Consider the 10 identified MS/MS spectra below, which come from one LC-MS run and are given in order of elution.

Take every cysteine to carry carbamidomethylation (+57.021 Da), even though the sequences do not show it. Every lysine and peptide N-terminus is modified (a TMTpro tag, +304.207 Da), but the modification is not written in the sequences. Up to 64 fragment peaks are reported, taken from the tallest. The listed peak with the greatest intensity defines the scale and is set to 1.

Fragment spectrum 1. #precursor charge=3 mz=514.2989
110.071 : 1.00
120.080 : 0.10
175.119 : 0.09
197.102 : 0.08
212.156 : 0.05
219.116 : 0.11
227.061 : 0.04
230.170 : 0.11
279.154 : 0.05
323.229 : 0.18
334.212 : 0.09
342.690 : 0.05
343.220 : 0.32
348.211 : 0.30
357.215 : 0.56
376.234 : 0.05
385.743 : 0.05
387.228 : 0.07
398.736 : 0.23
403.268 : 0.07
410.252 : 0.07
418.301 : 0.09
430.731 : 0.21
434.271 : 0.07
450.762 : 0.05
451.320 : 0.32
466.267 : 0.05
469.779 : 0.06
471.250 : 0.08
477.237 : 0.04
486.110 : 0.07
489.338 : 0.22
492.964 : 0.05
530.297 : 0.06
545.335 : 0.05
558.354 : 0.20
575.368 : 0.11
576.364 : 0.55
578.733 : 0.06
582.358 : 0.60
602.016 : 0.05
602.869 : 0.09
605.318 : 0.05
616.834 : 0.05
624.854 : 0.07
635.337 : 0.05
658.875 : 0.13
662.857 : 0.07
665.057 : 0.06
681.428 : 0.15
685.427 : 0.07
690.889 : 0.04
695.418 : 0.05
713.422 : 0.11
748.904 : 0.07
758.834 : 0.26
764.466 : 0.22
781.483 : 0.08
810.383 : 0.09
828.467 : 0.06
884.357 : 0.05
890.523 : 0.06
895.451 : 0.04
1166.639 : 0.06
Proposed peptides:
1. LASHM[+15.9949]VMK (0.99)
Theoretical neutral mass: 1539.8762 Da
Precursor mass error: -0.9 ppm
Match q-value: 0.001
Labelled peaks: 110.07 imm. H, 582.36 y2, 357.22 b4(2+), 576.36 b3, 451.32 y1, 348.21 b4-H2O(2+), 764.47 y4-CH4SO, 489.34 b2, 430.73 b5(2+), 558.35 b3-H2O, 681.43 y3, 713.42 b4, 418.30 b1, 685.43 a4, 828.47 y4, 695.42 b4-H2O, 492.96 parent-CH4SO(3+)

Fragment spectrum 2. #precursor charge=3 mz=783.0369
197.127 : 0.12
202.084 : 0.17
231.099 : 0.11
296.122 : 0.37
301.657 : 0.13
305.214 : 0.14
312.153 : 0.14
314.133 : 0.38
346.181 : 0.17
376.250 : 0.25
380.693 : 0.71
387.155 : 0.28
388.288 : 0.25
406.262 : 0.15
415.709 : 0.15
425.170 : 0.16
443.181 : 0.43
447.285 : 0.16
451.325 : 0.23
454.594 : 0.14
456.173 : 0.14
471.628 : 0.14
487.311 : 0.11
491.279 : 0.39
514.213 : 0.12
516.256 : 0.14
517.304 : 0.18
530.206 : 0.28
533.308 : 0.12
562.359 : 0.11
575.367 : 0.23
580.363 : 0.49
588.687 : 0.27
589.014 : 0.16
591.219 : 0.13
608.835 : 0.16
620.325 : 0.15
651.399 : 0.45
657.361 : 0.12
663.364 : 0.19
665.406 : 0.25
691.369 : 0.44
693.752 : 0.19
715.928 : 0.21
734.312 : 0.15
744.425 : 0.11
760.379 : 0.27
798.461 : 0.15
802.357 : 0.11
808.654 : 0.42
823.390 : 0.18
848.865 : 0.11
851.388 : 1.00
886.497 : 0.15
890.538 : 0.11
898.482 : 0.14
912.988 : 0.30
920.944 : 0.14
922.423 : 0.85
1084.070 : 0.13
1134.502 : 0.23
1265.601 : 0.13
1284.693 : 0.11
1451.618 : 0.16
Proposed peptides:
1. ADEACAPDTESNMAEK (0.99)
Theoretical neutral mass: 2346.0965 Da
Precursor mass error: -3.2 ppm
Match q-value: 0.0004
Labelled peaks: 851.39 b5, 922.42 b6, 580.36 y2, 651.40 y3, 691.37 b4, 491.28 b2, 314.13 int. PDT, 296.12 int. PDT-H2O, 530.21 int. PDTES, 376.25 b1, 1134.50 b8, 451.33 y1, 663.36 a4, 823.39 a5, 1451.62 b11, 620.33 b3, 305.21 tag ion, 562.36 y2-H2O

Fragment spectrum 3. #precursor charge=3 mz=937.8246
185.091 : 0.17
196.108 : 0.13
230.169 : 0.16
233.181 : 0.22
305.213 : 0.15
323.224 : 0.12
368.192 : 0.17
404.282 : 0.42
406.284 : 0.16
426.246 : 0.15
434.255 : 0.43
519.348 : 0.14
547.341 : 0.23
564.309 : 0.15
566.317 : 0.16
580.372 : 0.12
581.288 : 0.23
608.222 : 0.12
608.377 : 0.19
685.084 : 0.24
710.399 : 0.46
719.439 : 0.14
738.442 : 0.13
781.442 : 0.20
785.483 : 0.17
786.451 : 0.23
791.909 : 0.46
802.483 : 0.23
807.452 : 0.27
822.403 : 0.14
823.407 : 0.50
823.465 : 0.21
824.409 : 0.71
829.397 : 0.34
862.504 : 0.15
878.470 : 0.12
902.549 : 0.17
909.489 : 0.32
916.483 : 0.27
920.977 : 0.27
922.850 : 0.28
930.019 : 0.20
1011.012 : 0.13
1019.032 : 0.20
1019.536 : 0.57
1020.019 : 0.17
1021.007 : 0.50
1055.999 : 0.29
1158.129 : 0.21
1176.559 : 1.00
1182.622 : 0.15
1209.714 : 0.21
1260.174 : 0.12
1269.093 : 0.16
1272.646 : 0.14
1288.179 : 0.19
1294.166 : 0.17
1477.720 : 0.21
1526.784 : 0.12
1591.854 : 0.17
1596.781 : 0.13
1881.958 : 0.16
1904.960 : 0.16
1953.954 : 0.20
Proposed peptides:
1. ELYPGQFKPTICHYFM[+15.9949]R (0.90)
Theoretical neutral mass: 2810.4533 Da
Precursor mass error: -0.5 ppm
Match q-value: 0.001
Labelled peaks: 1176.56 y9-CH4SO, 710.40 b3, 434.26 b1, 807.45 b4, 916.48 parent-CH4SO(3+), 547.34 b2, 786.45 b8(2+), 305.21 tag ion, 519.35 a2

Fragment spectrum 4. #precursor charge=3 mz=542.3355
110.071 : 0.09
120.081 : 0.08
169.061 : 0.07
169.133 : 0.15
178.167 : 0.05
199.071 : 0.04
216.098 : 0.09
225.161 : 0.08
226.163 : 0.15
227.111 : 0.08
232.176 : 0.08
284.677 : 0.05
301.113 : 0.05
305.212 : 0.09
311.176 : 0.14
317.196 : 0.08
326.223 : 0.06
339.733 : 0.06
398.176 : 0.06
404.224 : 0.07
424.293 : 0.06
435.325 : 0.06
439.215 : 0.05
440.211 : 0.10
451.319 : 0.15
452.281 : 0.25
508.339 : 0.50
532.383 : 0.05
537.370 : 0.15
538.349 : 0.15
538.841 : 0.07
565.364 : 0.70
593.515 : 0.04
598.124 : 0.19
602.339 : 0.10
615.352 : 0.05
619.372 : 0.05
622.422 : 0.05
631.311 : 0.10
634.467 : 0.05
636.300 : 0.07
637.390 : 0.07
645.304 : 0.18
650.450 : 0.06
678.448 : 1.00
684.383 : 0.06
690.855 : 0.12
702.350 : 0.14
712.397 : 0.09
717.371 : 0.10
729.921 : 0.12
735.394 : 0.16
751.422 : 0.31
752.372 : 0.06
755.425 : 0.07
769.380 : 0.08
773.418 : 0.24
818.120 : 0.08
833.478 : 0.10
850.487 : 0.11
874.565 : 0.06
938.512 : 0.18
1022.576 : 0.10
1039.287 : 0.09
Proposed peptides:
1. FILPVNEGK (0.99)
Theoretical neutral mass: 1623.9845 Da
Precursor mass error: +0.1 ppm
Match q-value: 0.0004
Labelled peaks: 678.45 b3, 565.36 b2, 508.34 y2, 751.42 y4, 452.28 b1, 537.37 a2, 451.32 y1, 226.16 y1(2+), 850.49 y5, 833.48 y5-NH3, 440.21 int. PVNE, 305.21 tag ion, 120.08 imm. F, 637.39 y3, 424.29 a1, 874.57 b5, 650.45 a3, 619.37 y3-H2O, 301.11 int. NEG

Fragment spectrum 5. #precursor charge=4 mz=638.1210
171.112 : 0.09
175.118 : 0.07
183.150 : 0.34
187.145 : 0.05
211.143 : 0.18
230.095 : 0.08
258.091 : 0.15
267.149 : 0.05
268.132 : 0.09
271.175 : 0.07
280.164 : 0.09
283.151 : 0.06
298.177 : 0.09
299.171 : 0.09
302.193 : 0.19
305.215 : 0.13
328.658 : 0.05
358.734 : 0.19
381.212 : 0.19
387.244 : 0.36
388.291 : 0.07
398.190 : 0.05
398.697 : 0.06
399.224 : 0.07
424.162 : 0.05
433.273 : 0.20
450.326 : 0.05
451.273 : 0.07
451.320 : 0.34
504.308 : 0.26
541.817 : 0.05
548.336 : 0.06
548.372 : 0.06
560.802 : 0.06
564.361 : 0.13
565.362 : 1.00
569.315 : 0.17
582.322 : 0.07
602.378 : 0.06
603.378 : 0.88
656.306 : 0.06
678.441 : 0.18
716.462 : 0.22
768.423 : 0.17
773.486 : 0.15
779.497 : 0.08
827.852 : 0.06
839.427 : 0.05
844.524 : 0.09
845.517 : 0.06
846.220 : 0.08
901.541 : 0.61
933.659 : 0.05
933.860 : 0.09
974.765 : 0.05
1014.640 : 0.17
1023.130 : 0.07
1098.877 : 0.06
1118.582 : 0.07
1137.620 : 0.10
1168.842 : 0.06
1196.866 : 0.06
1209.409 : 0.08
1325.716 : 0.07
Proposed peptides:
1. QAVLGAGLPISTPCTTINK (0.99)
Theoretical neutral mass: 2548.4544 Da
Precursor mass error: +0.2 ppm
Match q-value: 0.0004
Labelled peaks: 565.36 y2, 603.38 b3, 901.54 b7, 451.32 y1, 183.15 int. LP-CO, 504.31 b2, 716.46 b4, 433.27 b1, 211.14 int. LP, 678.44 y3, 768.42 y11(2+), 1014.64 b8, 569.32 y7(2+), 773.49 b5, 258.09 int. PC, 305.22 tag ion, 1137.62 y7, 171.11 int. AV, 298.18 int. PIS, 844.52 b6, 299.17 int. LGAG, 280.16 int. PIS-H2O, 779.50 y4, 230.10 int. PC-CO, 399.22 int. PIST, 1325.72 y9, 560.80 y7-NH3(2+), 548.34 y2-NH3, 656.31 int. PISTPC

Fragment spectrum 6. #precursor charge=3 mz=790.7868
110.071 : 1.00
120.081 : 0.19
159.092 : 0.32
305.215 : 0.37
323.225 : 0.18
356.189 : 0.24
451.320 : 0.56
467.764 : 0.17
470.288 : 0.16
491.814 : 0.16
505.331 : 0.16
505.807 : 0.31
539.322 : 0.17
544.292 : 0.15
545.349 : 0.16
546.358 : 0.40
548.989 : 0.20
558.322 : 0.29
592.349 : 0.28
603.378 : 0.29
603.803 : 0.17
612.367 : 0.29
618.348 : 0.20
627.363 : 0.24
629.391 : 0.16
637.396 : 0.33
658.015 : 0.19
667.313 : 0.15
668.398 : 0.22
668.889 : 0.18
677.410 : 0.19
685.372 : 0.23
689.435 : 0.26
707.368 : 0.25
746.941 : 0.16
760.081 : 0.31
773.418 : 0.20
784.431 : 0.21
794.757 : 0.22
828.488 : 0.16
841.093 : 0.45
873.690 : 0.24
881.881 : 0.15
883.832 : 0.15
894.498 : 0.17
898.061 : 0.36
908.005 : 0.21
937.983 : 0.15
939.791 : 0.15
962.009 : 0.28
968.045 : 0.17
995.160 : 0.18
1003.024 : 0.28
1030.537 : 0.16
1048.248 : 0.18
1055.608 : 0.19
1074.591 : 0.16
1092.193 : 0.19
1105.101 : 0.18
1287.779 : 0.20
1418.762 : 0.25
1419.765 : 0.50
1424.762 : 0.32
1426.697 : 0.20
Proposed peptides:
1. QLGPQVQQIILVSPM[+15.9949]GVSR (0.90)
Theoretical neutral mass: 2369.3425 Da
Precursor mass error: -1.7 ppm
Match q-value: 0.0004
Labelled peaks: 546.36 b2, 305.22 tag ion, 603.38 b3, 784.43 y8-CH4SO, 1055.61 b7, 1074.59 y10, 828.49 b5

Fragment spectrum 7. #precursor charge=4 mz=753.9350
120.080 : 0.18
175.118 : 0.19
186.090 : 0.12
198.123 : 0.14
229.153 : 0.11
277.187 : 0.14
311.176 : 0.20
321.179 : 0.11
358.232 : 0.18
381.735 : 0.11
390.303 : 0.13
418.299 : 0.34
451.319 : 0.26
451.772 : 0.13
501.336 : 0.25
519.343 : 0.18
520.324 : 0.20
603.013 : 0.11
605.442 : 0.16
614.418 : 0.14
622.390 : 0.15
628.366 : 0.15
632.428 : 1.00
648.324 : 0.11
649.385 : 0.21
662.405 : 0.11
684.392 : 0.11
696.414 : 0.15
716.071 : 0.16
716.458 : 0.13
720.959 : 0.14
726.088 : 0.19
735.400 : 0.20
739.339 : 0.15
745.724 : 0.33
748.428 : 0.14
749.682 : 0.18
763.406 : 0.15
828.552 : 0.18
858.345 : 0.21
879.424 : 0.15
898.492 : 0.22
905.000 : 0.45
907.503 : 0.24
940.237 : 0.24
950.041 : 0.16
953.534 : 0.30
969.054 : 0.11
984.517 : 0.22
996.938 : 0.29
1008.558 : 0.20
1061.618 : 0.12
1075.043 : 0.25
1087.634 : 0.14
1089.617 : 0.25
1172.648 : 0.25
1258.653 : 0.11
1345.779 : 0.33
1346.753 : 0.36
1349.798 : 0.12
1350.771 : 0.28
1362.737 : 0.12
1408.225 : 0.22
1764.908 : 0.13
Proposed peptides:
1. ITIPVQTFSNLQIRETSLDTK (0.90)
Theoretical neutral mass: 3011.7152 Da
Precursor mass error: -1.4 ppm
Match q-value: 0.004
Labelled peaks: 632.43 b3, 905.00 y13(2+), 418.30 b1, 451.32 y1, 501.34 b2-H2O, 649.39 y3-H2O, 749.68 parent-NH3(4+), 120.08 imm. F, 828.55 b5, 519.34 b2, 950.04 b14-NH3(2+), 614.42 b3-H2O, 390.30 a1, 381.74 y4-H2O(2+)

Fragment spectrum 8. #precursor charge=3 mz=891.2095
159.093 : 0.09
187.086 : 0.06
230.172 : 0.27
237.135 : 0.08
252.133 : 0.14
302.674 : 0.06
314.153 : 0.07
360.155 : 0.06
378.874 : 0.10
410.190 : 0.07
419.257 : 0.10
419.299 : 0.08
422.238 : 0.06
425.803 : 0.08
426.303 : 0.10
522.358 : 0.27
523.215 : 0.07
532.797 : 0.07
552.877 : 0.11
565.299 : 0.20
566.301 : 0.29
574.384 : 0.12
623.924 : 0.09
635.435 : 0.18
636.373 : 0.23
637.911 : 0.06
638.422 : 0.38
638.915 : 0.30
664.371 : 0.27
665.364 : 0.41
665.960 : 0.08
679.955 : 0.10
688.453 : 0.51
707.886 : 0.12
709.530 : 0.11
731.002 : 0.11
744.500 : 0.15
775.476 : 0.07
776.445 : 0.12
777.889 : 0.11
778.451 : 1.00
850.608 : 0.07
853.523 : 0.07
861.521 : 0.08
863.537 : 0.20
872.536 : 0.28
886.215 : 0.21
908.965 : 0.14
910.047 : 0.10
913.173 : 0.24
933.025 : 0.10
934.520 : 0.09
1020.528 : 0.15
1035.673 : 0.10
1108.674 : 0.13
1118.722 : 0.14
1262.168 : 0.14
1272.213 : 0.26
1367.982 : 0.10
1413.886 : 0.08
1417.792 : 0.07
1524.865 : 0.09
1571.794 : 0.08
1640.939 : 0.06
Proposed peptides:
1. KLTPVQVLEYGEAIAK (0.90)
Theoretical neutral mass: 2670.6142 Da
Precursor mass error: -2.8 ppm
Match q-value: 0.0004
Labelled peaks: 638.42 b6(2+), 522.36 y2, 635.44 y3, 744.50 b8(2+), 574.38 b5(2+), 709.53 a1, 910.05 b11-H2O(2+), 1524.87 y11, 425.80 b2(2+), 850.61 b2

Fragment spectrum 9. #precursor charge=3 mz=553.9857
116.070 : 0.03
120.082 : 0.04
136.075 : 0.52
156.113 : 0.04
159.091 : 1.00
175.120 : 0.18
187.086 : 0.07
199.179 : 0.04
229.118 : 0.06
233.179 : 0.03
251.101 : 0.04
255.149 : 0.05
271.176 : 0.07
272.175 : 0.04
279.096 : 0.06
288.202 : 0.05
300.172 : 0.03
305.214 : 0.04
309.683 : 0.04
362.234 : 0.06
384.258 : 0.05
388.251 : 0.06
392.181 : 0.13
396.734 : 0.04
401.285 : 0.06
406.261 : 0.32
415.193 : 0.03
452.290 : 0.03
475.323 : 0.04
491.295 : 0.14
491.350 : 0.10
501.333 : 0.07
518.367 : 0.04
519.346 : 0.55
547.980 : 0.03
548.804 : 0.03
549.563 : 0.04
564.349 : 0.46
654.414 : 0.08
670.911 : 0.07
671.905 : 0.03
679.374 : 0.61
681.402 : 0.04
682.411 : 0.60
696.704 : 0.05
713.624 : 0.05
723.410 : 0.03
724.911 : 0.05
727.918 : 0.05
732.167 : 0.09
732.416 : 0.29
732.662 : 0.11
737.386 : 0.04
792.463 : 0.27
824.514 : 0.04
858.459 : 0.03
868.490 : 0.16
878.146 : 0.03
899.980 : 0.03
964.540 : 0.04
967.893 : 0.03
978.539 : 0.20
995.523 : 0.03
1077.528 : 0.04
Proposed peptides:
1. TIYWIDYIIR (0.99)
Theoretical neutral mass: 1658.9357 Da
Precursor mass error: -0.2 ppm
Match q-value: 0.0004
Labelled peaks: 159.09 imm. W, 679.37 y5, 682.41 b3, 519.35 b2, 136.08 imm. Y, 564.35 y4, 406.26 b1, 792.46 y6, 978.54 y7, 175.12 y1, 868.49 b4, 392.18 int. IDY, 491.35 a2, 654.41 a3, 271.18 y2-NH3, 501.33 b2-H2O, 229.12 int. ID, 279.10 int. DY, 401.29 y3, 288.20 y2, 384.26 y3-NH3, 272.18 int. WI-CO, 396.73 y6(2+), 251.10 int. DY-CO, 305.21 tag ion, 300.17 int. WI, 547.98 parent-H2O(3+)

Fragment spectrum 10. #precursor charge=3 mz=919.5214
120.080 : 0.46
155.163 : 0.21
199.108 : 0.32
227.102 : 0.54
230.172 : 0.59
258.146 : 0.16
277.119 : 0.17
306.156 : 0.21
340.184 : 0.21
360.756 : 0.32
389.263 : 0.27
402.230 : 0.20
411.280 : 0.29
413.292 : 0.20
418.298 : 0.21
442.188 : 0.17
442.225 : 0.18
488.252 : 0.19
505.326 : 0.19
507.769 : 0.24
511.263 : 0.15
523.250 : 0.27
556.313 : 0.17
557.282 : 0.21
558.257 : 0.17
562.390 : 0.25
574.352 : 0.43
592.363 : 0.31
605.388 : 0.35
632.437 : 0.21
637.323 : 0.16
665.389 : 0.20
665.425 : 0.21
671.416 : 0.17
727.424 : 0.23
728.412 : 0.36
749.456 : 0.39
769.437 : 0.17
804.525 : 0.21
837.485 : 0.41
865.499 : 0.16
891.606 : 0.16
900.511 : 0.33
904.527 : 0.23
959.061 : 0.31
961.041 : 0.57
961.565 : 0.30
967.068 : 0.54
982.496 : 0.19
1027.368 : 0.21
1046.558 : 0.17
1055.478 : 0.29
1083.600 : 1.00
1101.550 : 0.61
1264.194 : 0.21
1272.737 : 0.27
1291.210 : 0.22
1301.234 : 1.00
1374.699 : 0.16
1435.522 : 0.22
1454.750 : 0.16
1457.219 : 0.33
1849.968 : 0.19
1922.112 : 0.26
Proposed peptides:
1. SISPFPELEQFLQDTIKR (0.90)
Theoretical neutral mass: 2755.5406 Da
Precursor mass error: +0.7 ppm
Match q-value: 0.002
Labelled peaks: 961.04 y13(2+), 120.08 imm. F, 574.35 b3-H2O, 360.76 y3(2+), 592.36 b3, 411.28 y4(2+), 804.53 y4-NH3, 505.33 b2

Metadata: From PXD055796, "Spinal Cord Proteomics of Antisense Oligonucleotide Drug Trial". In terms of species, the sample is from Homo sapiens. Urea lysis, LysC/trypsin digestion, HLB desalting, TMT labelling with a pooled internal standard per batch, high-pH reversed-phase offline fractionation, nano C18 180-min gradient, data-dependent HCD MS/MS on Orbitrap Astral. Sample conditions: run type: fraction series; material: spinal cord tissue; extract: high-pH reversed-phase peptide fraction; fraction: 28. The enzyme used for digestion was trypsin. Instrument: Orbitrap Astral, HCD.